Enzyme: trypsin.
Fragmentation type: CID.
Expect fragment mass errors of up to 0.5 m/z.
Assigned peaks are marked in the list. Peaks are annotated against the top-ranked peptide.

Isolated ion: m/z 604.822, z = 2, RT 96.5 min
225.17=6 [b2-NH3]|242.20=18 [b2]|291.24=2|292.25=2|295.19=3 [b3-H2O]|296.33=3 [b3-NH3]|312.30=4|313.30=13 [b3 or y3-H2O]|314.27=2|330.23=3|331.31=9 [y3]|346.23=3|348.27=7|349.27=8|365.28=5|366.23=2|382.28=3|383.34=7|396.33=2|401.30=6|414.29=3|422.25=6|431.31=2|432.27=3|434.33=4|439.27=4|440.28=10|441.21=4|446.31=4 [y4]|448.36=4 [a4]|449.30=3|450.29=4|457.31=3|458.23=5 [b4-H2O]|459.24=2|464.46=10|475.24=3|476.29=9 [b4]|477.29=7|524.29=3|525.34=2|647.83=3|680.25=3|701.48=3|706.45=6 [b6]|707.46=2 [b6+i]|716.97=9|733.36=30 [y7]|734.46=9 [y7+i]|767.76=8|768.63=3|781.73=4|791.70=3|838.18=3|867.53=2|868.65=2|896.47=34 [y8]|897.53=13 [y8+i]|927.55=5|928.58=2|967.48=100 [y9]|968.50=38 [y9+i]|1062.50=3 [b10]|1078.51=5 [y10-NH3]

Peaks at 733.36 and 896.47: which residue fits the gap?
Difference 163.11, in line with tyrosine (Y) (residue mass 163.06).

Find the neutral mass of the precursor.
1207.629 Da, calculated as (m/z − 1.00728) × 2.

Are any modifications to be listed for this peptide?
No, there is none to report.

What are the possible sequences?
1) LQAYMVGDALK	99%